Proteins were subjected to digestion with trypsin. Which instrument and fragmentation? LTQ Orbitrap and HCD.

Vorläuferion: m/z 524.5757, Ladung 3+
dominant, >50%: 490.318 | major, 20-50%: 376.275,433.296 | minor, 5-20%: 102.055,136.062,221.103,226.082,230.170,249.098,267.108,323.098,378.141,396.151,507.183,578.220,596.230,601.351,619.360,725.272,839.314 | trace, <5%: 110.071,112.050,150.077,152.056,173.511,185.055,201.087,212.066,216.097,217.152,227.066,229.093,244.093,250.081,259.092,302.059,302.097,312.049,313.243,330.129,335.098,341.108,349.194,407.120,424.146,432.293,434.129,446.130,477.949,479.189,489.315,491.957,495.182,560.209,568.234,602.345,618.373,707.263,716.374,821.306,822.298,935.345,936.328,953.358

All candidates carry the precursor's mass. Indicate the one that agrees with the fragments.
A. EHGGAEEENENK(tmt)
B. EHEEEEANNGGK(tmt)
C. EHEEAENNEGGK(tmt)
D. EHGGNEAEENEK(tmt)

(C)
How many b and y ions does each candidate match? 6 for A, 6 for B, 11 for C and 4 for D.

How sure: 99%
Fragment ions: 376.275 -> y1, 433.296 -> y2, 217.152 -> y2^2, 490.318 -> y3, 619.360 -> y4, 267.108 -> b2, 396.151 -> b3, 596.230 -> b5, 725.272 -> b6, 839.314 -> b7, 953.358 -> b8, 601.351 -> y4-18, 716.374 -> y5-17, 249.098 -> b2-18, 378.141 -> b3-18, 507.183 -> b4-18, 578.220 -> b5-18, 707.263 -> b6-18, 821.306 -> b7-18, 935.345 -> b8-18, 936.328 -> b8-17, 102.055 -> a1, 568.234 -> a5, 201.087 -> int(EA), 216.097 -> int(EN-28), 226.082 -> int(EN-18), 229.093 -> int(NN), 244.093 -> int(EN), 259.092 -> int(EE), 330.129 -> int(EEA), 110.071 -> imm H, 230.170 -> tag ion